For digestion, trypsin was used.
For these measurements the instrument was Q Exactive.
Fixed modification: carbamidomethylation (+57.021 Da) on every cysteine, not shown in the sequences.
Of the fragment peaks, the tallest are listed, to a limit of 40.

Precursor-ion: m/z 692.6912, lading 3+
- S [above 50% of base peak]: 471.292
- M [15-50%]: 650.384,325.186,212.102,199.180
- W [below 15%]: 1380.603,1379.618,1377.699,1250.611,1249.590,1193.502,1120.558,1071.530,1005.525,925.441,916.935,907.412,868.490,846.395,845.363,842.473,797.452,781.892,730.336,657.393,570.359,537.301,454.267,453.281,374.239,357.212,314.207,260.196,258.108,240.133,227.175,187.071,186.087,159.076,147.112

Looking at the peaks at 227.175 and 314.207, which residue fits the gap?
The peaks are 87.032 apart, matching serine (S) with residue mass 87.032.

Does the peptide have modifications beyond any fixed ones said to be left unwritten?
None to report.

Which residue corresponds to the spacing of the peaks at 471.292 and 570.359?
The distance between the peaks is 99.067, which fits the residue mass of valine (V), 99.068.

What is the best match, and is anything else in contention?
LLSAEGQKEDYGQSVPNLK
P(correct): 0.99
Competing matches: none close

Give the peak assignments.
471.29 -> y4; 199.18 -> a2; 212.10 -> int PN; 325.19 -> int PNL; 842.47 -> y8; 227.18 -> b2; 925.44 -> y17²⁺; 657.39 -> y6; 260.20 -> y2; 187.07 -> int EG; 159.08 -> int SA; 454.27 -> y4-NH3; 570.36 -> y5; 147.11 -> y1; 1005.53 -> y9; 1377.70 -> y12; 1120.56 -> y10; 374.24 -> y3; 258.11 -> int AEG; 916.94 -> y17-NH3²⁺; 357.21 -> y3-NH3; 781.89 -> y14²⁺; 314.21 -> b3; 186.09 -> int GQ; 1071.53 -> b10; 453.28 -> y4-H2O

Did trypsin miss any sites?
After K8; 1 in total.